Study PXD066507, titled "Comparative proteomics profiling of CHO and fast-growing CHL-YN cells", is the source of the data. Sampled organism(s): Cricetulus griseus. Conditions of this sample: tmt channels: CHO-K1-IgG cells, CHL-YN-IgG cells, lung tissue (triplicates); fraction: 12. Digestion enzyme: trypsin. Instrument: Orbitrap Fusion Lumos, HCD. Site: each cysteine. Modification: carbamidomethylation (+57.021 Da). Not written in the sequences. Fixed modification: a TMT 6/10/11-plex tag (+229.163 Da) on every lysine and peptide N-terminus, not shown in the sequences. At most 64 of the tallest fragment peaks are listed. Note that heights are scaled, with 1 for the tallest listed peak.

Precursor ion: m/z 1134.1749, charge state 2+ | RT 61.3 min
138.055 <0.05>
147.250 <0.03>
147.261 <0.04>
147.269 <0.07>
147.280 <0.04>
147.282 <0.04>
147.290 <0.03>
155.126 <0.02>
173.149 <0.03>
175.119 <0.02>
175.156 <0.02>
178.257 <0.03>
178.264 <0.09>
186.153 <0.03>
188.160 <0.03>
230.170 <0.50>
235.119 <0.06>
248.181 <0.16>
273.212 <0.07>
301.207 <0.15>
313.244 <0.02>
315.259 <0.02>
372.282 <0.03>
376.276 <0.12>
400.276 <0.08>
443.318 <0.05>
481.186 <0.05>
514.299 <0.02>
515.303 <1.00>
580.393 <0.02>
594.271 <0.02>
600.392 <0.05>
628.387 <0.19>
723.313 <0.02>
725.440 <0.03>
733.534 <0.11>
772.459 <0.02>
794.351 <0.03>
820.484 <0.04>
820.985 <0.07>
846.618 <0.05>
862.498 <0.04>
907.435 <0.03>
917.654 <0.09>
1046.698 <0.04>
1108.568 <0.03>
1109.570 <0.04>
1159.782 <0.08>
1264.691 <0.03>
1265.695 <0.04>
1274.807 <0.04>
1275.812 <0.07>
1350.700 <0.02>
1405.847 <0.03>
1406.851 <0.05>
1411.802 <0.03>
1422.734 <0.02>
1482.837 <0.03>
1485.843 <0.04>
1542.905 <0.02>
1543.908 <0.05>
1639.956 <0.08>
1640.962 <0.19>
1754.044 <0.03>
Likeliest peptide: AVDIPHMDIEALKK
Certainty: 0.99
Modified residues: only the fixed ones; Calculated monoisotopic mass: 2266.3328 Da; Precursor mass error: +1.1 ppm; Share of listed intensity explained: 69%; Bond coverage: 13 of 13; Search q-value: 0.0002; Precursor neutral mass: 2266.335 Da; Residues whose order the peaks leave open: none
What each peak is: whole tag (230.170); internal-PH (235.119); a1 (273.212); b1 (301.207); a2 (372.282); y1 (376.276); b2 (400.276); internal-PHMD (481.186); b3 (515.303); internal-PHMDI (594.271); a4 (600.392); b4 (628.387); internal-PHMDIE (723.313); b5 (725.440); y2 (733.534); y10++ (820.484); y10++ isotope (820.985); y3 (846.618); b6 (862.498); y4 (917.654); y5 (1046.698); b8 (1108.568); b8 isotope (1109.570); y6 (1159.782); y7 (1274.807); b10 (1350.700); y8 (1405.847); y8 isotope (1406.851); y9 (1542.905); y10 (1639.956)